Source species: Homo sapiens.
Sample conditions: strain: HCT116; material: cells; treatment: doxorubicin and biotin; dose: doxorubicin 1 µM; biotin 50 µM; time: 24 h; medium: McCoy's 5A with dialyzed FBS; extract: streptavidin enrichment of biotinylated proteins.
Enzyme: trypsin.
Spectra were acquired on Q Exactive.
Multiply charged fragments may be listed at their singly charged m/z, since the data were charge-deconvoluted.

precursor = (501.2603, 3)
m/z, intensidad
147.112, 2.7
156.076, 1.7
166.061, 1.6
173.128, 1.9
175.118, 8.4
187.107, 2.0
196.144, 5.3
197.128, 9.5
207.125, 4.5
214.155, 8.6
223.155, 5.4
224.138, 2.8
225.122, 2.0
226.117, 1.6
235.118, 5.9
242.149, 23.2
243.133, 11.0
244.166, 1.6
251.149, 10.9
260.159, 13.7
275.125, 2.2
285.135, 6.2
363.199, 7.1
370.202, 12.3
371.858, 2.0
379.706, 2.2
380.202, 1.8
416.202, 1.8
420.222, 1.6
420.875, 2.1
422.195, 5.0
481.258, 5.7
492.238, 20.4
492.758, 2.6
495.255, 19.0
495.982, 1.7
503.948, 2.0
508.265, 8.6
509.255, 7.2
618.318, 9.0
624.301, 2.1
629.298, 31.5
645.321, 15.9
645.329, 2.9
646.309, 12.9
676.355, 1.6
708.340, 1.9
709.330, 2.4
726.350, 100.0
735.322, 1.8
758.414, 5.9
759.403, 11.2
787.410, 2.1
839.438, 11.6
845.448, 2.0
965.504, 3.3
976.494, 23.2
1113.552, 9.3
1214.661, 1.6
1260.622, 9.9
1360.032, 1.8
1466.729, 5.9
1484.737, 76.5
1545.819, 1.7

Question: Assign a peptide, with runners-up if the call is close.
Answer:
  QLFHHLPHETSR: very strong

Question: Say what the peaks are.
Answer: [(726.350, "y6"), (629.298, "y5"), (976.494, "y8"), (242.149, "b2"), (492.238, "y4"), (495.255, "p-H2O 3+"), (646.309, "b5-NH3"), (839.438, "y7"), (251.149, "int(HL)"), (1260.622, "y10"), (1113.552, "y9"), (508.265, "b4-H2O"), (214.155, "a2"), (175.118, "y1"), (509.255, "b4-NH3"), (363.199, "y3"), (285.135, "int(FH)"), (758.414, "b6-H2O"), (235.118, "int(PH)"), (223.155, "int(HL-CO)"), (422.195, "int(FHH)"), (207.125, "int(PH-CO)"), (645.329, "b5-H2O"), (224.138, "b2-H2O"), (709.330, "y6-NH3"), (379.706, "b6-H2O 2+"), (275.125, "int(HH)"), (420.875, "y10 3+"), (371.858, "y9 3+"), (225.122, "b2-NH3"), (708.340, "y6-H2O"), (380.202, "b6-NH3 2+"), (420.222, "y7 2+")]